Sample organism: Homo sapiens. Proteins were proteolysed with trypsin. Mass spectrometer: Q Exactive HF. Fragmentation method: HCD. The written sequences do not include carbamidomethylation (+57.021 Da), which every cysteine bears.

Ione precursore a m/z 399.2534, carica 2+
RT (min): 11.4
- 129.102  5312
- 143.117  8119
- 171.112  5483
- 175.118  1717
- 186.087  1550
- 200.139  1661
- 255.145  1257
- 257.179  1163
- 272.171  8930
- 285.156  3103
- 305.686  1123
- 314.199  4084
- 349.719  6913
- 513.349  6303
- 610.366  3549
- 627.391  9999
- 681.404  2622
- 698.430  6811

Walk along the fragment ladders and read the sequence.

The 2+ precursor at m/z 399.2534 corresponds to a neutral mass of 796.492 Da.

y series from the C-terminal end, starting value H2O + H+ (19.018):
y1 175.118: +156.100 = R
y2 272.171: +97.053 = P
y4 513.349: +241.178 = perhaps K + L/I (order unknown)
y5 627.391: +114.042 = N
y6 698.430: +71.039 = A
MH+ - last y ion: 99.07 = V

The b series goes from the N-terminus, and its starting value is a proton (1.007):
b2 171.112: +170.105 = perhaps A + V, or G + L/I (order unknown)
b3 285.156: +114.044 = N

Combined: VAN<gap 241.178>PR. These steps give only the mass of each gap.

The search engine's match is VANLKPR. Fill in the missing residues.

241.178 Da is LK, whose residues add up to 241.179.
Peptide mass: 796.492 Da (calculated).

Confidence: high, 98%
Explained peaks: 175.12: y1 | 272.17: y2 | 513.35: y4 | 257.18: y4++ | 627.39: y5 | 314.20: y5++ | 698.43: y6 | 349.72: y6++ | 171.11: b2 | 285.16: b3 | 255.15: y2-NH3 | 610.37: y5-NH3 | 305.69: y5-NH3++ | 681.40: y6-NH3 | 143.12: a2 | 186.09: internal-AN